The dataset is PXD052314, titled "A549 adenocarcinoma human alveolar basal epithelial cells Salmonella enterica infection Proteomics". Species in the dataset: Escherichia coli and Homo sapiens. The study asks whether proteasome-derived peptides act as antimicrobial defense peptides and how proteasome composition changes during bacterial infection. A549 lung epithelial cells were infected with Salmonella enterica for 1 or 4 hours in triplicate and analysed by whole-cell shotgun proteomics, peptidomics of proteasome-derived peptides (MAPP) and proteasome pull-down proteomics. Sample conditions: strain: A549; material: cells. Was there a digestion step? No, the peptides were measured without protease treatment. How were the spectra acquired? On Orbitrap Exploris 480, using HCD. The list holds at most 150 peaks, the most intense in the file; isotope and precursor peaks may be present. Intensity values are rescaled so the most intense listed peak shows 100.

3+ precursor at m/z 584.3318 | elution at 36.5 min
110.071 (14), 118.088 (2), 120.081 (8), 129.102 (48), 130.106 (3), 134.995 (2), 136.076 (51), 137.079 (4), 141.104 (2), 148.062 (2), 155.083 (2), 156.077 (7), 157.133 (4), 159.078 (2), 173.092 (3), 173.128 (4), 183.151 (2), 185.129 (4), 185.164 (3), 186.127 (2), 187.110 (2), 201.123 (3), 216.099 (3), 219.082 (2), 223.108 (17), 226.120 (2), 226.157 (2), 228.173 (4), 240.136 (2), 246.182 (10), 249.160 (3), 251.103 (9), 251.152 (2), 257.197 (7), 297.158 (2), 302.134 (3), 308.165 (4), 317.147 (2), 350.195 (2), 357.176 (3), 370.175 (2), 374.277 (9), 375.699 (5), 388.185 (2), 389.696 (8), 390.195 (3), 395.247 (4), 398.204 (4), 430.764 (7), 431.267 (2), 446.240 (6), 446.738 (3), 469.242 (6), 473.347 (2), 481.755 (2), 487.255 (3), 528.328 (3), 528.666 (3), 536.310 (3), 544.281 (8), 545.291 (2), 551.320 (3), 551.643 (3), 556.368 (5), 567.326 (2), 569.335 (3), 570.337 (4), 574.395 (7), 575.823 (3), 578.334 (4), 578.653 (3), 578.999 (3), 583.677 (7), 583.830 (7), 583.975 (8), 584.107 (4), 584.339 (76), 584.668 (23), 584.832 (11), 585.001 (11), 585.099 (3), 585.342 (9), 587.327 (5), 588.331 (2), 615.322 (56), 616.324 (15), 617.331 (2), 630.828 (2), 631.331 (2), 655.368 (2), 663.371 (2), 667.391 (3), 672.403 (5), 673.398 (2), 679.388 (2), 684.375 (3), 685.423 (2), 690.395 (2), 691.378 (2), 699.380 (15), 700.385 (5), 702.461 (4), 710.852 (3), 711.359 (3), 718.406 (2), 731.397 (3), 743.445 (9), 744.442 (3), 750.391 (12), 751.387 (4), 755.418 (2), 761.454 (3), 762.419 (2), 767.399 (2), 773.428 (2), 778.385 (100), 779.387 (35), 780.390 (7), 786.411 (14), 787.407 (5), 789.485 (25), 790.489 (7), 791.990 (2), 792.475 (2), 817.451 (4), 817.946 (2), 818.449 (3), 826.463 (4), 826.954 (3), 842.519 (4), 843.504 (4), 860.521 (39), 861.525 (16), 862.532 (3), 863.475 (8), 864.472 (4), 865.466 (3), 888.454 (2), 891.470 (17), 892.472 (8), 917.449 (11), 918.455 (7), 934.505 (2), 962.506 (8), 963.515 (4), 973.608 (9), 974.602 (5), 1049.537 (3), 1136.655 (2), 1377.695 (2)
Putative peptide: SRATAGAYIASQTVKKV
Reliability: almost certain
PTMs: none
Formula: C76H131N23O24
Mass error: -0.1 ppm
Bonds covered: 11 of 16
Taxon: Homo sapiens
Neutral mass: 1749.974 Da
Residues whose order the peaks leave open: S1-G6
Matched peaks: y1 (118.088), immonium Y (136.076), immonium Y+i (137.079), int. AT-H2O (155.083), int. IA-CO (157.133), int. AS (159.078), int. AT (173.092), int. TV-CO (173.128), int. IA (185.129), int. TV (201.123), int. SQ (216.099), y2-H2O (228.173), y2 (246.182), int. KK (257.197), b7²⁺ (308.165), int. SQT (317.147), y3 (374.277), int. ASQT (388.185), b8²⁺ (389.696), b8²⁺+i (390.195), y7²⁺ (395.247), y8²⁺ (430.764), y8²⁺+i (431.267), b9²⁺ (446.240), b9²⁺+i (446.738), y4 (473.347), b10²⁺ (481.755), b6 (544.281), y5 (574.395), precursor-H2O³⁺ (578.334), precursor-NH3³⁺ (578.653), a7 (587.327), a7+i (588.331), b7 (615.322), b7+i (616.324), b7+2i (617.331), b13-H2O²⁺ (630.828), b13-H2O²⁺+i (631.331), y6-NH3 (685.423), a8 (750.391), b8 (778.385), b8+i (779.387), b8+2i (780.390), y7 (789.485), y7+i (790.489), b16²⁺ (817.451), b16²⁺+i (817.946), b16²⁺+2i (818.449), y8-H2O (842.519), y8-NH3 (843.504), y8 (860.521), y8+i (861.525), y8+2i (862.532), a9 (863.475), a9+i (864.472), b9 (891.470), b9+i (892.472), b10 (962.506), b10+i (963.515), y9 (973.608), b11 (1049.537)